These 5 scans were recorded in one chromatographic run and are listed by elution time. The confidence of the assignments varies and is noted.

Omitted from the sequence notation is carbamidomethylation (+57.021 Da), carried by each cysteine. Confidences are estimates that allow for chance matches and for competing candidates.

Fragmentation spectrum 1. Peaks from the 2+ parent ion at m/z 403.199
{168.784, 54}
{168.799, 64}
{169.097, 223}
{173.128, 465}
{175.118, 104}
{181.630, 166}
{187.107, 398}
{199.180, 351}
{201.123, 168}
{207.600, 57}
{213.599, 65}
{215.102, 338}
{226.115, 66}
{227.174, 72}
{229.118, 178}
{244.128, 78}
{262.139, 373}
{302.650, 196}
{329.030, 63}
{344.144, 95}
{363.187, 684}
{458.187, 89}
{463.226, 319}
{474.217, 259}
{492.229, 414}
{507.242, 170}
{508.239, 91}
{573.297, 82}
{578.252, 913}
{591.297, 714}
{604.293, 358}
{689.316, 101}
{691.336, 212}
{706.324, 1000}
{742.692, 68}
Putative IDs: unidentified
Precursor neutral mass: 804.383 Da

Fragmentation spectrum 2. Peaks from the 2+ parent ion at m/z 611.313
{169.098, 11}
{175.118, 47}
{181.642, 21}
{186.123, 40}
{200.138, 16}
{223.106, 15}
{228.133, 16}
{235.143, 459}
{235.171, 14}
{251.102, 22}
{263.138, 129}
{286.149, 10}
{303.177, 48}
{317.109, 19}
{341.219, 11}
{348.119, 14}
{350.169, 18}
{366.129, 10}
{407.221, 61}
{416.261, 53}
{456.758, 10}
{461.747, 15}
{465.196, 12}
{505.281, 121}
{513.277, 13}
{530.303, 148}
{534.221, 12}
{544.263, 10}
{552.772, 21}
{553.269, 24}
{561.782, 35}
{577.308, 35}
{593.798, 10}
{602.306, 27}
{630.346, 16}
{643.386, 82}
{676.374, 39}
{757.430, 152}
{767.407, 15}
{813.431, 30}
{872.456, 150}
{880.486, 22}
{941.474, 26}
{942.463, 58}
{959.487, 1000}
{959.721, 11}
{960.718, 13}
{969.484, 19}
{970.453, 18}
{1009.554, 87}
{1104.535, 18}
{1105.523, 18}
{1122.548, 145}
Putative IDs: not identified
Precursor neutral mass: 1220.611 Da

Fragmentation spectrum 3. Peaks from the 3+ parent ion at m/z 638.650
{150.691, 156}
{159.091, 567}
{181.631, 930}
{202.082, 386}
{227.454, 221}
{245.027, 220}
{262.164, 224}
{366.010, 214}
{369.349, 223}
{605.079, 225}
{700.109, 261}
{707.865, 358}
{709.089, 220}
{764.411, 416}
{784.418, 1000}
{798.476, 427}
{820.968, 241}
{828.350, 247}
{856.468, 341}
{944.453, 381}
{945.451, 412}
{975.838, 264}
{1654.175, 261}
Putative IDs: no peptide assigned
Precursor neutral mass: 1912.928 Da

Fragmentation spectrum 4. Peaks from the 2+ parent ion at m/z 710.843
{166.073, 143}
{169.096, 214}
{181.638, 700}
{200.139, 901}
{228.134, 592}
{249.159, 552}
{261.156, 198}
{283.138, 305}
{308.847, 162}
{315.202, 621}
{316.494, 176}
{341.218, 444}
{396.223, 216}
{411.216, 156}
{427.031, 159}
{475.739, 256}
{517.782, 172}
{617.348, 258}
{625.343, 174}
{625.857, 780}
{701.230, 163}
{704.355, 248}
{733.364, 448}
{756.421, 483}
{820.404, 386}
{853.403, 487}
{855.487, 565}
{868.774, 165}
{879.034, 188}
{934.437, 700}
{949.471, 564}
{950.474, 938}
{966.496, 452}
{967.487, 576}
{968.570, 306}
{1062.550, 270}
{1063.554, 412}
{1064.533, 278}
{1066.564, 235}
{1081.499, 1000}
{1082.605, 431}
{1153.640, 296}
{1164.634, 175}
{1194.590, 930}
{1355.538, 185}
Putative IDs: not identified
Precursor neutral mass: 1419.671 Da

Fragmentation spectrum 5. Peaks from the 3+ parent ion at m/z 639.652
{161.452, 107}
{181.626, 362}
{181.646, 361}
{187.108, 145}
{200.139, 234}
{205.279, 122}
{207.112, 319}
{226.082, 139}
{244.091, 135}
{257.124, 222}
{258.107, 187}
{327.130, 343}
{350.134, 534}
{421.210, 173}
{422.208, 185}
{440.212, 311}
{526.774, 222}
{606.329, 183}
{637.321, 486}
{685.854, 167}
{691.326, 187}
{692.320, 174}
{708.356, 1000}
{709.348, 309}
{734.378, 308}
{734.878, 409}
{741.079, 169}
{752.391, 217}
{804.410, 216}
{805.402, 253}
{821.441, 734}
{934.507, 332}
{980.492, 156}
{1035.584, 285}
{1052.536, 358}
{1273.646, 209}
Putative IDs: unassigned
Precursor neutral mass: 1915.934 Da

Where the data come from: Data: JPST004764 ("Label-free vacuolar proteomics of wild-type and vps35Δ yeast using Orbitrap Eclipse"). The sample was taken from Saccharomyces cerevisiae. Sample conditions: strain: BY4741; material: isolated vacuoles; genotype: wild type; time: stationary phase. Enzyme used for proteolysis: trypsin. The mass spectrometer used was Orbitrap Eclipse, with HCD as the fragmentation method.